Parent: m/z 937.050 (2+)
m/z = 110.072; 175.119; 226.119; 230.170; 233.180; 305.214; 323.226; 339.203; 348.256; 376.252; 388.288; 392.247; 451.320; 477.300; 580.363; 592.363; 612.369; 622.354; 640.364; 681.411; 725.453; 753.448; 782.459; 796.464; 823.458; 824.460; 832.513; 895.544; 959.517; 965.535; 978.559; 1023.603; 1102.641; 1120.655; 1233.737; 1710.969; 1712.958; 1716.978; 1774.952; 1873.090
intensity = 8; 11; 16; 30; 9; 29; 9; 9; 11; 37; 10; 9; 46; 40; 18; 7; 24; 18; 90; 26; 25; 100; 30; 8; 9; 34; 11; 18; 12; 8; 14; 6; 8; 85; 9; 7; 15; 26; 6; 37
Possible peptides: {"[TMTpro]-ATYLPQLTTEK[TMTpro]": 0.99}
PTMs: a TMTpro tag on the N-terminus and a TMTpro tag on K11
Elemental formula: C73[13C]14H143N15[15N]4O25
Calculated monoisotopic mass: 1872.0854 Da
Bond coverage: 10 of 10
Protein match: Short/branched chain specific acyl-CoA dehydrogenase, mitochondrial (ACADSB, P45954)
Position in protein: 160-170
Species: Homo sapiens
Measured neutral mass: 1872.085 Da
Stretches of unproven order: none
Ion assignments: 451.320 [y1 +K[TMTpro]], 580.363 [y2 +E], 681.411 [y3 +T], 782.459 [y4 +T], 895.544 [y5 +L], 1023.603 [y6 +Q], 1120.655 [y7 +P], 1233.737 [y8 +L], 376.252 [b1 +[TMTpro]-A], 477.300 [b2 +T], 640.364 [b3 +Y], 753.448 [b4 +L], 978.559 [b6 +PQ], 1102.641 [y7-H2O], 622.354 [b3-H2O], 348.256 [a1], 612.369 [a3], 725.453 [a4], 1873.090 [precursor], 226.119 [int PQ], 339.203 [int LPQ], 305.214 [cleaved tag]

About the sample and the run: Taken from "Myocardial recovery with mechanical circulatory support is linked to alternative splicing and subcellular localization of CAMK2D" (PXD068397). The sample material stems from Homo sapiens. Digestion enzyme: trypsin. The experiment used Q Exactive HF-X as its mass spectrometer. Fragment m/z values are singly charged equivalents where a charge could be assigned, and as recorded otherwise.